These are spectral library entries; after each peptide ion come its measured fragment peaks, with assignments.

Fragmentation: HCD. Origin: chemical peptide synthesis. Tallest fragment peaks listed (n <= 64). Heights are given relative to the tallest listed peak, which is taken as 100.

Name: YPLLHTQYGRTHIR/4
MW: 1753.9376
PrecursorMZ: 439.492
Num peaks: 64
110.071 32 immonium H
119.049 12
119.082 2
120.081 4
129.102 9
130.086 2
136.076 100 immonium Y
147.044 11
147.113 3
158.092 2 y1-17
166.062 5
173.128 2
175.119 23 y1
183.149 30 internal-PL-28
195.091 2
199.181 5
211.119 2 internal-HT-28
211.144 18 internal-PL
217.151 2
223.155 5 internal-LH-28
230.114 3 internal-TQ
233.128 4 a2
234.123 3
239.114 7 internal-HT
251.150 13 internal-LH
288.203 3 y2
324.229 2 internal-PLL
352.197 2 internal-LHT
364.234 3 internal-LLH
370.221 3 y6^2
411.881 3
417.555 15
423.558 11 y10^3
425.262 3 y3
451.751 8 y7^2
455.249 3
491.232 2
498.757 2
507.268 5 y8-17^2
515.781 11 y8^2
526.310 5 y4
544.291 4
557.299 4 y9-18^2
557.795 5 y9-17^2
566.305 37 y9^2
571.296 7
595.811 2
604.313 2
604.819 3
612.821 2
617.316 7
625.828 9 y10-18^2
626.325 11 y10-17^2
634.834 32 y10^2
682.372 4 y11-18^2
682.868 4 y11-17^2
691.377 21 y11^2
722.407 5 y6-17
739.412 2 y12-17^2
747.919 9 y12^2
885.471 6 y7-17
929.494 2
1013.529 4 y8-17
1114.575 5 y9-17
Match confidence: 0.99

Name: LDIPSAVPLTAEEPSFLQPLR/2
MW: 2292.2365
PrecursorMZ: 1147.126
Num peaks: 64
167.081 4 internal-PS-18
175.119 3 y1
183.149 3 internal-IP-28
185.092 4 internal-PS
211.144 3 internal-IP
229.118 3 b2
238.118 11 internal-PSA-18
256.129 28 internal-PSA
273.156 2
312.190 3 internal-PLT
325.149 2
326.170 3 internal-DIP
327.203 21
328.189 3
342.202 3 b3
355.197 27 internal-PSAV
369.216 2 internal-IPSA
385.255 10 y3
405.173 2
420.223 3
424.218 7
438.234 4
439.248 2
440.290 3
448.218 3
450.269 2
466.228 10
468.285 9
470.220 2
484.238 8
512.270 2 internal-PLTAE
513.315 4 y4
518.259 3
519.282 2
537.301 7
547.289 2
565.297 9
569.329 2 a6
579.312 4 b6-18
583.308 41
597.325 6 b6
617.330 2
626.399 2 y5
641.314 4 internal-PLTAEE
668.398 6 a7
678.385 2 b7-18
696.393 10 b7
790.418 2
799.432 5 y14^2
957.551 23 y8
976.532 2 y18^2
1086.594 9 y9
1215.637 7 y10
1263.606 12
1264.604 16
1286.673 8 y11
1387.721 8 y12
1500.796 3 y13
1579.848 2 y14-18
1580.832 3 y14-17
1597.859 100 y14
1696.927 5 y15
1697.924 6 y15 isotope
1952.055 2 y18
Match confidence: 0.99

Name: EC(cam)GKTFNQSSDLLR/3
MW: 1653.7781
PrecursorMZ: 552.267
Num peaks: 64
120.081 16 immonium F
129.066 22
129.103 12
147.077 8
175.119 13 y1
181.061 6
186.124 14 internal-GK
221.129 5
243.109 6 internal-NQ
244.075 23
272.070 32 b2-18
288.203 15 y2
290.080 9 b2
329.092 6 b3-18
339.158 5
363.167 5 internal-TFN
387.666 4
400.717 13 y7-18^2
401.287 29 y3
401.664 5
410.176 21 b7-18^2
418.691 12
449.225 11
457.186 17 b4-18
465.695 6
474.206 20 b8-18^2
486.700 5
500.698 6
503.580 4
508.718 6
509.208 9
516.315 41 y4
517.723 9 b9-18^2
522.905 6
528.581 5
528.911 21
531.258 5
534.587 13
534.917 16
540.264 13
540.591 21
546.596 5 p-17^3
548.284 8
558.234 16 b5-18
603.347 97 y5
654.361 5
659.314 6
665.842 4
666.338 7
672.373 4 y6-18
674.358 7 y12-18^2
674.849 27 y12-17^2
676.344 5
683.361 59 y12^2
687.293 7
690.379 100 y6
705.303 22 b6-18
763.377 12 y13^2
801.417 10 y7-17
802.301 9
818.439 15 y7
819.325 11
820.341 5
932.484 4 y8
Match confidence: 0.99